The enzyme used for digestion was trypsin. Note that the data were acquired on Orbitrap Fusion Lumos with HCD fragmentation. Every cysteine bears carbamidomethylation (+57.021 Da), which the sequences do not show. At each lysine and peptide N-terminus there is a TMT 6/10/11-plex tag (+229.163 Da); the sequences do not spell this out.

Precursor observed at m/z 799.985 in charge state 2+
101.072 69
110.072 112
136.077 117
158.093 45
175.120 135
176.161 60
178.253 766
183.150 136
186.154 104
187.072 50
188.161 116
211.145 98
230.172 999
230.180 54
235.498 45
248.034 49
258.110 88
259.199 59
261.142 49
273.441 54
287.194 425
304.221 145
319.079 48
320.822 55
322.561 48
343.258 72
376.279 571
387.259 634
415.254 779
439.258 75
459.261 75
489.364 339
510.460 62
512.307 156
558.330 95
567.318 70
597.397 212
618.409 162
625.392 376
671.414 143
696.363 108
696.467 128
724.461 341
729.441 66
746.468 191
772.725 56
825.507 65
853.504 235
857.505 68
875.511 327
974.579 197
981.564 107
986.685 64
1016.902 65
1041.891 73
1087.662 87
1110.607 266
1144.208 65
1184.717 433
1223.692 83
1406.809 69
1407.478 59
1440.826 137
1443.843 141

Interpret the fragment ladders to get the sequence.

Precursor m/z = 799.985, charge = 2+, neutral mass = 1597.955 Da.

y series, C-terminal end first, starting from the mass of water plus a proton (19.018):
y1 376.279: +357.261 = K(+229.16)
y2 489.364: +113.085 = L/I
y3 618.409: +129.045 = E
y4 746.468: +128.059 = Q
y5 875.511: +129.043 = E
y6 974.579: +99.068 = V
y7 1087.662: +113.083 = L/I
y8 1184.717: +97.055 = P
Difference between MH+ and the last y ion: 414.25 = a mass that would fit A + N, or G + Q, after taking off the terminal +229.16

The b series is read from the N-terminus and starts from a proton (1.007):
b1 287.194: +286.187 = G with the terminal +229.16
b2 415.254: +128.060 = Q
b3 512.307: +97.053 = P
b4 625.392: +113.085 = L/I
b5 724.461: +99.069 = V
b6 853.504: +129.043 = E
b7 981.564: +128.060 = Q
b8 1110.607: +129.043 = E
b9 1223.692: +113.085 = L/I
From the end of the b ladder to the whole peptide (MH+, less water): 357.26 = K(+229.16)

The peptide GQPLVEQEIK is the match, with a theoretical mass of 1597.945 Da. Telling L from I takes more than these masses.

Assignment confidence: firm
Peak annotations: immonium Q = 101.072; internal PL-CO = 183.150; internal PL = 211.145; intact tag = 230.172; internal EQ = 258.110; a1 = 259.199; b1 = 287.194; y1 = 376.279; a2 = 387.259; b2 = 415.254; internal PLVE = 439.258; y2 = 489.364; b3 = 512.307; internal PLVEQ = 567.318; a4 = 597.397; y3 = 618.409; b4 = 625.392; internal PLVEQE = 696.363; a5 = 696.467; b5 = 724.461; y4-NH3 = 729.441; y4 = 746.468; a6 = 825.507; b6 = 853.504; y5-H2O = 857.505; y5 = 875.511; y6 = 974.579; b7 = 981.564; y7 = 1087.662; b8 = 1110.607; y8 = 1184.717; b9 = 1223.692